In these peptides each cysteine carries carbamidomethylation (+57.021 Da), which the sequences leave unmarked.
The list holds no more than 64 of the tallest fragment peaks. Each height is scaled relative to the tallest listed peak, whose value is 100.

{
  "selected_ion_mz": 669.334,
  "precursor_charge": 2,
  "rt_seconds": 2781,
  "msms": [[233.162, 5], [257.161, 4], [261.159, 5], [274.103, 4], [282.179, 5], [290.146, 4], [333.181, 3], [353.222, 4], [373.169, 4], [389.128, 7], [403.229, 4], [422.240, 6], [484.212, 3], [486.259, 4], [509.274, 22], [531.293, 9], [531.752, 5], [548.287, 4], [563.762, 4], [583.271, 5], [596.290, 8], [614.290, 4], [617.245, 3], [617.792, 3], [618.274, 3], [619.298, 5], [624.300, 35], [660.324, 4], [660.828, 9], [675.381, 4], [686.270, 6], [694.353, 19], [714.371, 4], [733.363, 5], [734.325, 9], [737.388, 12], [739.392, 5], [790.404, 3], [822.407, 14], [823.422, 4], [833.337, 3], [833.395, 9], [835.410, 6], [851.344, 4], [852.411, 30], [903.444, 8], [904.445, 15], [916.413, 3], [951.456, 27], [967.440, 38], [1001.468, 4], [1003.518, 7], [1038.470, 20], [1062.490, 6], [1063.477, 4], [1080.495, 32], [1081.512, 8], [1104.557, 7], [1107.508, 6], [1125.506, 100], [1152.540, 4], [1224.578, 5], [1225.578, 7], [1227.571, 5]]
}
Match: LVSADDIDSFQK - 0.99
Modified residues: none | Molecular formula: C58H92N14O22 | Calculated mass: 1336.6511 Da | Share of listed intensity explained: 53% | Bond coverage: 9 of 11 | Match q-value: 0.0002 | Observed mass: 1336.653 Da | Stretches of unproven order: F10-K12
Marked peaks:
  257.161 y2-H2O
  274.103 internal SAD
  282.179 b3-H2O
  353.222 b4-H2O
  389.128 internal SADD
  422.240 y3
  486.259 b5
  509.274 y4
  583.271 b6-H2O
  624.300 y5
  660.324 p-H2O++
  660.828 p-NH3++
  714.371 b7
  737.388 y6
  852.411 y7
  916.413 b9
  967.440 y8
  1038.470 y9
  1107.508 y10-H2O
  1125.506 y10
  1224.578 y11
  1225.578 y11 13C

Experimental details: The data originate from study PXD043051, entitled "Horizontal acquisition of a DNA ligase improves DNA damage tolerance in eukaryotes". Sample from Adineta vaga. Experimental condition: material: whole animal soluble protein extract. enzyme=trypsin. Spectra from timsTOF Pro.